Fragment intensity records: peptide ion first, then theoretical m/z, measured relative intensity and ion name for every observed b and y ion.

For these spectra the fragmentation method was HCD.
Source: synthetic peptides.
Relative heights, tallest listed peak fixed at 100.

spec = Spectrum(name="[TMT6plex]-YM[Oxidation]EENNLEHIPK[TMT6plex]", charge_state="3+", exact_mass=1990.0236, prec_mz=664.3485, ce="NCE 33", masses=[362.239,376.276,393.234,473.328,540.269,586.413,669.312,703.316,723.471,759.858,798.354,852.514,912.397,1026.440,1139.524,1268.567], heights=[3,9,2,100,2,10,2,15,5,3,3,2,2,7,3,15], assignment=["y4 2+","y1","b1","y2","b2","y3","b3","b9 2+","y4","b10 2+","b4","y5","b5","b6","b7","b8"])

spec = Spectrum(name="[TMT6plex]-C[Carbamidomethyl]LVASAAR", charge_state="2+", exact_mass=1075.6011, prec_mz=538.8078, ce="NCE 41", masses=[175.119,246.156,317.193,390.201,404.225,475.262,503.285,574.331,602.353,673.390,687.415,760.422,831.460], heights=[100,5,3,41,6,12,34,16,41,34,20,29,13], assignment=["y1","y2","y3","b1","y4","y5","b2","y6","b3","b4","y7","b5","b6"])

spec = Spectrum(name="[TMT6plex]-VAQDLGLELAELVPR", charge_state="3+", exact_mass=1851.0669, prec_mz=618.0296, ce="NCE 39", masses=[175.119,272.172,329.239,371.240,400.276,484.324,613.367,643.361,684.404,756.445,797.488,813.467,926.551,1055.593,1096.636], heights=[13,35,8,18,9,24,34,73,58,22,30,100,48,30,9], assignment=["y1","y2","b1","y3","b2","y4","y5","b4","y6","b5","y7","b6","b7","b8","y10"])

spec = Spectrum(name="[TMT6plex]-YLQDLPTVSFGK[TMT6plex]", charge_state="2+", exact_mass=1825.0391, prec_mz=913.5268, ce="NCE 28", masses=[376.276,393.234,433.297,482.787,506.318,580.366,634.376,667.398,749.403,766.466,862.487,867.514,959.540,964.567,1077.651,1159.656,1192.677,1246.688,1320.736,1393.756,1433.820,1450.778], heights=[10,35,20,1,30,13,20,32,100,6,70,5,2,81,48,9,11,4,10,2,9,1], assignment=["y1","b1","y2","y7 2+","b2","y3","b3","y4","b4","y5","b5","y6","b6","y7","y8","b8","y9","b9","y10","b10","y11","b11"])

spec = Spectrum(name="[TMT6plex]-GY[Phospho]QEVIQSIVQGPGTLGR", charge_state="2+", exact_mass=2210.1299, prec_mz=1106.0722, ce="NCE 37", masses=[175.119,232.140,287.192,530.221,600.346,657.368,658.280,785.426,787.323,884.495,886.391,997.579,999.475,1084.611,1127.534,1212.670,1214.566,1325.754,1424.822,1553.865], heights=[70,23,39,26,41,62,27,36,100,47,92,23,58,55,31,54,26,35,21,24], assignment=["y1","y2","b1","b2","y6","y7","b3","y8","b4","y9","b5","y10","b6","y11","b7","y12","b8","y13","y14","y15"])

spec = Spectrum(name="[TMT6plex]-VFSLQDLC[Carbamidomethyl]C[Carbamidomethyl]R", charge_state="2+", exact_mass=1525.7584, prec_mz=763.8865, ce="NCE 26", masses=[175.119,329.239,335.150,476.307,495.180,563.339,608.264,676.423,723.291,804.482,851.350,919.509,964.434,1032.593,1051.466,1192.623,1198.534], heights=[11,55,4,18,7,12,100,12,9,8,9,90,6,20,17,14,58], assignment=["y1","b1","y2","b2","y3","b3","y4","b4","y5","b5","y6","b6","y7","b7","y8","b8","y9"])

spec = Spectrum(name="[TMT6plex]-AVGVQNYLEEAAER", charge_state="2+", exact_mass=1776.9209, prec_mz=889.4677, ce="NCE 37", masses=[175.119,301.207,304.162,375.199,400.276,446.236,457.297,556.366,575.278,661.323,684.424,704.321,798.467,817.405,961.530,980.468,1074.615,1094.511,1203.657,1222.570,1321.638,1332.700,1378.660,1403.737,1474.774,1477.728,1603.817], heights=[68,100,6,8,44,44,52,36,28,2,23,8,33,9,20,8,9,11,8,13,6,5,27,3,2,16,6], assignment=["y1","b1","y2","y3","b2","y4","b3","b4","y5","y11 2+","b5","y6","b6","y7","b7","y8","b8","y9","b9","y10","y11","b10","y12","b11","b12","y13","b13"])

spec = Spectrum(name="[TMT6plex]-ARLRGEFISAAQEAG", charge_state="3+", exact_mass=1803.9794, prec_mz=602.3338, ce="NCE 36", masses=[147.076,276.119,301.207,363.750,392.261,456.782,530.317,586.859,630.375,665.893,701.412,765.441,829.962], heights=[29,2,1,3,1,7,6,11,26,59,100,67,29], assignment=["y2","y3","b1","b4 2+","b5 2+","b6 2+","b7 2+","b8 2+","b9 2+","b10 2+","b11 2+","b12 2+","b13 2+"])

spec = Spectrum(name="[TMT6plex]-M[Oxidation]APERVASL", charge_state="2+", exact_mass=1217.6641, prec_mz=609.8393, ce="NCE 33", masses=[132.102,219.134,290.171,377.206,389.239,415.723,448.243,465.257,500.776,544.292,545.341,674.338,771.436,842.473,1000.545], heights=[14,83,13,85,8,58,60,15,29,68,71,32,73,100,40], assignment=["y1","y2","y3","b1","y4","b5 2+","b2","b6 2+","b7 2+","b8 2+","y5","b4","y7","y8","b7"])

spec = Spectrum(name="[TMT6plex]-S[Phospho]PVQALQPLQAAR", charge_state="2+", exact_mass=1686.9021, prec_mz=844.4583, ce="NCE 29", masses=[175.119,246.156,397.169,445.252,593.290,646.378,655.389,721.348,783.447,792.385,896.531,905.469,967.568,1033.528,1095.627,1194.695,1243.665,1291.748,1371.724,1442.761,1513.798], heights=[15,3,100,5,8,2,33,11,17,8,13,6,19,13,17,3,2,84,1,1,2], assignment=["y1","y2","b1","y4","b3","y12 2+","y6","b4","y7","b5","y8","b6","y9","b7","y10","y11","b9","y12","b10","b11","b12"])

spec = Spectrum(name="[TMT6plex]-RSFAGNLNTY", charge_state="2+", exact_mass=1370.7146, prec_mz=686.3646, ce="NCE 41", masses=[182.081,283.129,374.719,386.271,431.740,488.282,545.304,620.372,691.409,748.430,862.473,975.557,1089.600], heights=[24,12,10,7,74,10,24,5,5,22,100,8,12], assignment=["y1","y2","b5 2+","b1","b6 2+","b7 2+","b8 2+","b3","b4","b5","b6","b7","b8"])

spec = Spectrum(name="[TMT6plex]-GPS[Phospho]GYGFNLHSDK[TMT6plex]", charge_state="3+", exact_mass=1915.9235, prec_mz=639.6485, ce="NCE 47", masses=[287.192,358.200,376.276,384.244,491.303,551.243,578.335,715.394,771.328,828.349], heights=[49,11,100,5,25,1,65,13,2,3], assignment=["b1","y4 2+","y1","b2","y2","b3","y3","y4","b5","b6"])